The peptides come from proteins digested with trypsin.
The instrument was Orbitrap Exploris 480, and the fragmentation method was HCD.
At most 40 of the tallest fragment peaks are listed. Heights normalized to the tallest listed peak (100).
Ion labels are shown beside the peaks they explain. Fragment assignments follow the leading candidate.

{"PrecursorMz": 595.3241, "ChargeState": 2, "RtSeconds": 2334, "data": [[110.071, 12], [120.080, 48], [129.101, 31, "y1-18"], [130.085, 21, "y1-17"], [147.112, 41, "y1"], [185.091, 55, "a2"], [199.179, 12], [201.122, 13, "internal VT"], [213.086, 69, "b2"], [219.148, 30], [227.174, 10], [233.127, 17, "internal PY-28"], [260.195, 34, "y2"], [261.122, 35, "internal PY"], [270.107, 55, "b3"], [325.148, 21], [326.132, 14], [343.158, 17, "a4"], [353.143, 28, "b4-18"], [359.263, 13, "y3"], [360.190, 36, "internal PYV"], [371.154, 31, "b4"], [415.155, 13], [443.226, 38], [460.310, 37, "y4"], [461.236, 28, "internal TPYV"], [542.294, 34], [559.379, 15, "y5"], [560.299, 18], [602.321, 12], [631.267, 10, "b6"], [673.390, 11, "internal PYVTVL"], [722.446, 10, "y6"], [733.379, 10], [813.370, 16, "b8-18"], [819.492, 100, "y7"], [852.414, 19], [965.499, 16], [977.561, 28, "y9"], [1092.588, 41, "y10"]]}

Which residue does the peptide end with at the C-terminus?
Lysine, i.e. K.

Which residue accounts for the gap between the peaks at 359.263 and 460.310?
They sit 101.047 apart, and that matches threonine (T) (residue mass 101.048).

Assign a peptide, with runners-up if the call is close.
PDGTPYVTVLK
Conf.: 99%